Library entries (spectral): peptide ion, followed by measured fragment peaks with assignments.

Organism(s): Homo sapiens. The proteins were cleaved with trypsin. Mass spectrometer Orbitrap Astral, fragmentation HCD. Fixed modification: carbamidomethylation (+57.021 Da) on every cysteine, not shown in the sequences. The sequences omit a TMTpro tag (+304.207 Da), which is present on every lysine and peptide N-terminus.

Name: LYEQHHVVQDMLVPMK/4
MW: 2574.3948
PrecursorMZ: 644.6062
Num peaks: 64
110.071 227 imm H
136.076 28 imm Y
153.102 153
201.105 137
227.066 26
230.169 51
233.180 35
244.092 34 internal QD
291.682 28 y2^2+
305.214 63 cleaved tag
340.209 412 y3^2+
343.162 25 internal VQD
418.300 40 b1
437.578 37 b8^3+
450.315 31
451.320 454 y1
488.261 38 b5^2+
488.764 56
512.926 47
518.603 86 b10^3+
518.938 129 b10^3+ M+1
534.292 65 y11^3+
542.796 217
547.788 25 b6-18^2+
548.278 28 b6-17^2+
556.793 339 b6^2+
578.301 27
579.291 25
581.364 37 b2
582.359 304 y2
583.976 25
592.329 96
606.327 355 b7^2+
633.002 82 b13^3+
639.307 32
655.863 238 b8^2+
678.411 44
679.412 714 y3
706.391 27
710.404 36 b3
710.668 26
719.890 145 b9^2+
769.895 39
776.902 29
777.403 999 b10^2+
807.377 27
810.674 39
811.470 27
828.926 48
837.905 40
838.457 81 b4
842.926 154 b11^2+
843.426 185 b11^2+ M+1
851.960 27
885.468 52
899.469 171 b12^2+
900.511 89
944.535 26
948.998 134 b13^2+
961.185 51
975.529 131 b5
1148.574 36
1152.063 36
1739.238 29
Confidence: 99%